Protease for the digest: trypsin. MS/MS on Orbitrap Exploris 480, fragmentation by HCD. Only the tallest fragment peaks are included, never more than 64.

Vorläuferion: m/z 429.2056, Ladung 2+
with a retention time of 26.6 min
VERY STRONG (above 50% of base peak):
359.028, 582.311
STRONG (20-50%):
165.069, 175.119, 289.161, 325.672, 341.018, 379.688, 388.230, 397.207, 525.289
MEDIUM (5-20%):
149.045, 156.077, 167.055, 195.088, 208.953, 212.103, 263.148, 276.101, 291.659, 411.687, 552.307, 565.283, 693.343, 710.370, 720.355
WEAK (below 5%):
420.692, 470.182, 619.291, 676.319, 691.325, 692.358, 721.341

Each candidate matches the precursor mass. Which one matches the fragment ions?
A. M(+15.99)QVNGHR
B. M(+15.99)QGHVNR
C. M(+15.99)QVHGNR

Answer: B (M(+15.99)QGHVNR). Count the b and y ions that match: 5 for A, 10 for B and 6 for C.

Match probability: 0.99
Peak assignments:
175.119,y1
195.088,int. GH
212.103,b2-64
263.148,y4^2
276.101,b2
289.161,y2
291.659,y5^2
388.230,y3
397.207,precursor-64^2
420.692,precursor-17^2
470.182,b4
525.289,y4
565.283,y5-17
582.311,y5
619.291,b6-64
693.343,y6-17
710.370,y6